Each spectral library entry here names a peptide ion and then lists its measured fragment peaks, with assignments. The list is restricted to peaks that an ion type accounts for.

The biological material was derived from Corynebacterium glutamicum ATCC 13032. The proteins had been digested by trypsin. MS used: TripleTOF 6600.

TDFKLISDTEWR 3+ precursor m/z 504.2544
158.094	31	y1-17
175.119	39	y1
361.204	100	y2
490.243	33	y3
587.309	15	b5-18
591.277	37	y4
793.356	22	y6
888.404	31	y7-18
1019.505	15	y8
Match confidence: 99%

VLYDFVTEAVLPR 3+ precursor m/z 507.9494
136.078	52	Imm-Y
175.121	38	y1
185.167	34	a2
255.142	52	y2-17
272.173	57	y2
300.153	24	int. EAV
302.135	33	int. TEA
385.251	38	y3
484.319	38	y4
555.367	76	y5
666.381	10	y6-18
667.388	10	y6-17
684.400	71	y6
785.445	100	y7
1146.601	14	y10
Match confidence: 99%